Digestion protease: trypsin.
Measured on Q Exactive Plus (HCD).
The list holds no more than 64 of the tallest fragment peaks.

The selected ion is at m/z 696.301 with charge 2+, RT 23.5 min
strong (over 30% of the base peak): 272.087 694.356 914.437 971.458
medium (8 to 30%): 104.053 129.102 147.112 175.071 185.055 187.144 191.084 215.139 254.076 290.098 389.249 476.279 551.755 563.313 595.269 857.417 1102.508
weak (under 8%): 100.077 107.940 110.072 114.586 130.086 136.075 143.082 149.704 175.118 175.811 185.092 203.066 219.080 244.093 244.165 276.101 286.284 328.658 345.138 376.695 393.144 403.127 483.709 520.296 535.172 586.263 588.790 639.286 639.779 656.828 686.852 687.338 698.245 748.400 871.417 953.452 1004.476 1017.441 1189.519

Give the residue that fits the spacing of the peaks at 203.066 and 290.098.
The residue matching the gap of 87.032 is serine (S), residue mass 87.032.

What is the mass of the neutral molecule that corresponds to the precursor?
Take the m/z, subtract 1.00728, multiply what remains by 2, and you get 1390.587 Da.

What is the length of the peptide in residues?
Residue count: 12.

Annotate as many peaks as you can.
* 147.11 = y1
* 389.25 = y2
* 476.28 = y3
* 563.31 = y4
* 694.36 = y5
* 857.42 = y6
* 914.44 = y7
* 971.46 = y8
* 1102.51 = y9
* 551.76 = y9++
* 595.27 = y10++
* 203.07 = b2
* 290.10 = b3
* 698.25 = b7
* 129.10 = y1-H2O
* 130.09 = y1-NH3
* 953.45 = y8-H2O
* 586.26 = y10-H2O++
* 185.06 = b2-H2O
* 272.09 = b3-H2O
* 403.13 = b4-H2O
* 175.07 = a2
* 191.08 = int SM-CO
* 219.08 = int SM
* 276.10 = int SMG
* 104.05 = imm M
* 136.08 = imm Y

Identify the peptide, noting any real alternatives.
DSSMGGYMSSK(gg)K
Match probability: 0.99